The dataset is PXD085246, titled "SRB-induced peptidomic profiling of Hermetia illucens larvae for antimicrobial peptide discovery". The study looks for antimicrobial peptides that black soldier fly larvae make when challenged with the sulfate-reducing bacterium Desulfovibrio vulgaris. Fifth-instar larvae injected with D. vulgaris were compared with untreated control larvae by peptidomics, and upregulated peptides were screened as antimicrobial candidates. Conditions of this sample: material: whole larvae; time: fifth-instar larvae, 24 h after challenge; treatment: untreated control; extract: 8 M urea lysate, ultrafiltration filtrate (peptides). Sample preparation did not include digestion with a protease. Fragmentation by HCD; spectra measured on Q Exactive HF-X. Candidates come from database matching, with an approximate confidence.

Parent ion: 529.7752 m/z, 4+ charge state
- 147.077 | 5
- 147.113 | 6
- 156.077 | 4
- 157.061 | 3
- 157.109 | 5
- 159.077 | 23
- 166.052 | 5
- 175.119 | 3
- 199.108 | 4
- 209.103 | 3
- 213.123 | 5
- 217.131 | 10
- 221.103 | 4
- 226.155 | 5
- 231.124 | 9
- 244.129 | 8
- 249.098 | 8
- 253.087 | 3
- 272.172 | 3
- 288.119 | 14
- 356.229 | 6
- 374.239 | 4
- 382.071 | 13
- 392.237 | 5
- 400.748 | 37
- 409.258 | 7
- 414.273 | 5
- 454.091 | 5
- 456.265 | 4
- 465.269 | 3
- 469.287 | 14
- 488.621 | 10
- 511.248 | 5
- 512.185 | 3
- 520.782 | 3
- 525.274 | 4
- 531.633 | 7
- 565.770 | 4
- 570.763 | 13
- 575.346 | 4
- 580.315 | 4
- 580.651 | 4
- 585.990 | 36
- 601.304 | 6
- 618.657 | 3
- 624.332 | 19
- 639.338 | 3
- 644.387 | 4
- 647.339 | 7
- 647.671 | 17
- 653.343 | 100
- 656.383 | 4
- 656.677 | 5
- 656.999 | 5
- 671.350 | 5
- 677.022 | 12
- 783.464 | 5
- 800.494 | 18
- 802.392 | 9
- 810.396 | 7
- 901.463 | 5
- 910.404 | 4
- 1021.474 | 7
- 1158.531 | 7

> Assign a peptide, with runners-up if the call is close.
SASDYENRAGKHPKFRPR
ID confidence: firm

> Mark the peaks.
y1 175.12, y2 272.17, y4 575.35, y6 800.49, y6++ 400.75, y12+++ 488.62, y13+++ 531.63, y14+++ 585.99, y15+++ 624.33, y16+++ 653.34, y17+++ 677.02, b2 159.08, y1-H2O 157.11, y6-NH3 783.46, y6-NH3++ 392.24, parent-H2O++++ 525.27, int. PK 226.16

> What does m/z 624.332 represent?
You are looking at y15+++ at m/z 624.332, which corresponds to the last 15 residues (DYENRAGKHPKFRPR), charge 3+.

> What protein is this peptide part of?
Uncharacterized protein (HERILL_LOCUS2912, A0A7R8YRP7), residues 62 to 79.

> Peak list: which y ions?
y1, y2, y4, y6, y12, y13, y14, y15, y16 and y17.

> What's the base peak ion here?
The ion observed at m/z 653.343 is y16+++. It represents the last 16 residues (SDYENRAGKHPKFRPR), charge 3+.